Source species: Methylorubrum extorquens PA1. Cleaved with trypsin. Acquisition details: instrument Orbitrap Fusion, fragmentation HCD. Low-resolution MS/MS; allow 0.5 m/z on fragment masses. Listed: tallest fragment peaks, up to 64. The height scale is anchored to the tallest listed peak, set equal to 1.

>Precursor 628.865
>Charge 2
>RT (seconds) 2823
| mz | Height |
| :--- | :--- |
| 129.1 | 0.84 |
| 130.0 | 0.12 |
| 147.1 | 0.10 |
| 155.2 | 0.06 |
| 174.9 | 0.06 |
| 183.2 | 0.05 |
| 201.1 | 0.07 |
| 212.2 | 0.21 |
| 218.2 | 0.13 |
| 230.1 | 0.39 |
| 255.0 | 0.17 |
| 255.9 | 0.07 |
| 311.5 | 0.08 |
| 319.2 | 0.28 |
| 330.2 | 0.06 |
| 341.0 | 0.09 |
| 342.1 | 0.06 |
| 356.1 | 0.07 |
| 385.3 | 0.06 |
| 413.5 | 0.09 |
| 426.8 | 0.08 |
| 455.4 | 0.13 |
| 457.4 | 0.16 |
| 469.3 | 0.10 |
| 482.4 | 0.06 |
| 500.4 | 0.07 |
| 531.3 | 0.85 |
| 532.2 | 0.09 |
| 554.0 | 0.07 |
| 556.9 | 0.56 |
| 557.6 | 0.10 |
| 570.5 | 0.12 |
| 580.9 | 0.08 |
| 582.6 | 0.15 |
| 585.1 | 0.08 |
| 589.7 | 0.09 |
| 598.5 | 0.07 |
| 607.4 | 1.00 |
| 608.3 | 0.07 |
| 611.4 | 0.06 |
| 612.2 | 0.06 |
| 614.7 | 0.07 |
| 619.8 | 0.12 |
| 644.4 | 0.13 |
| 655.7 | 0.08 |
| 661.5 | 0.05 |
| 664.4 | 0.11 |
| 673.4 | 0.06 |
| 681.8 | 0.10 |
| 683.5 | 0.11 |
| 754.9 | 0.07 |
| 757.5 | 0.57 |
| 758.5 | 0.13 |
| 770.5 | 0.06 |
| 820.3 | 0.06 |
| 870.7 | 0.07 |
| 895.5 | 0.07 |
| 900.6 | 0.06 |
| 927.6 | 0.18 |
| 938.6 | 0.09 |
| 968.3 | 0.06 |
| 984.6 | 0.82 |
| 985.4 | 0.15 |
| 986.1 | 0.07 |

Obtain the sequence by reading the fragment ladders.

The precursor is at m/z 628.865, its charge is 2+, and its neutral mass is 1255.715 Da.

Starting from water plus a proton (19.018), the y series reads from the C-terminus:
y1 147.1: +128.1 = K/Q
y2 218.2: +71.1 = A
y3 319.2: +101.0 = T
y5 531.3: +212.1 = perhaps D + P, or L/I + V (order unknown)
y6 644.4: +113.1 = L/I
y7 757.5: +113.1 = L/I
y8 870.7: +113.2 = L/I
y9 927.6: +56.9 = G
y10 984.6: +57.0 = G
Mass difference, last y ion to MH+: 272.1 = residues left unassigned

b series, read from the N-terminus, beginning at a proton (1.007):
b? 330.2: +329.2 = residues left unassigned
b? 500.4: +170.2 = perhaps A + V, or G + L/I (order unknown)
b? 938.6: +438.2 = residues left unassigned
Subtracting water and the last b ion from MH+: 300.1 = perhaps H + Y, or N + W (order unknown)

Together the steps give <gap 272.1>GGLLL<gap 212.1>TA(K/Q), with each open stretch written as its mass. Leu and Ile weigh the same, so both are written L.

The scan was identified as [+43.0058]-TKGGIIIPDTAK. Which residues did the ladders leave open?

272.1: [+43.0058]-TK, 272.148 by calculation
212.1: PD, 212.080 by calculation
The whole peptide comes to 1255.714 Da, against 1255.715 measured.

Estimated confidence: fairly high, 85%
Peak annotations: y1-H2O 129.1; y1 147.1; y2-NH3 201.1; y2 218.2; y3 319.2; b3 330.2; y8-H2O^2+ 426.8; b5-H2O 482.4; b5 500.4; y5 531.3; y5 isotope 532.2; y11^2+ 556.9; prec-H2O^2+ 619.8; y6 644.4; y7 757.5; y7 isotope 758.5; y8 870.7; y9 927.6; b9 938.6; y10 984.6; y10 isotope 985.4